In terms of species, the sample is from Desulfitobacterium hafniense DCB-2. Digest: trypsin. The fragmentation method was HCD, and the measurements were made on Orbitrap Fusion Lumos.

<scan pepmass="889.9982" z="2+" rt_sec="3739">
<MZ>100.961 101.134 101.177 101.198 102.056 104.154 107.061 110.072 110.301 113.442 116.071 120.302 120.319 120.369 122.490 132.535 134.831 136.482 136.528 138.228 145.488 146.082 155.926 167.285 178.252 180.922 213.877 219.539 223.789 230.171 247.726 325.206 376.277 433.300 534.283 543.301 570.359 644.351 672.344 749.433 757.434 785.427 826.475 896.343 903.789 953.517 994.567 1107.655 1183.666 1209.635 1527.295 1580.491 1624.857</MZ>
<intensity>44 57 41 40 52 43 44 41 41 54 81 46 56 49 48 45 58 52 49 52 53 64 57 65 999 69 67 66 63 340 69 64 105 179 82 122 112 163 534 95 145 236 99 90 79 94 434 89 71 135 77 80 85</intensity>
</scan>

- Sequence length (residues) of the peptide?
  13 amino acid residues.

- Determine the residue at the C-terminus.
  Lysine (K).

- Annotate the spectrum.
  y1 +K[+229.1629]	376.28
y2 +G	433.30
y3 +H	570.36
y6 +AAN	826.48
y8 +PA	994.57
y9 +I	1107.66
b3 +[+229.1629]-PSE	543.30
b4 +E	672.34
b5 +I	785.43
b7 +PA	953.52
b10 +AAN	1209.64
a4	644.35
a5	757.43
imm(E)	102.06
imm(H)	110.07
tag ion	230.17

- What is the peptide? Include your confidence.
  [+229.1629]-PSEEIPAAANHGK[+229.1629] 99%

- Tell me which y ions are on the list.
  y1, y2, y3, y6, y8 and y9.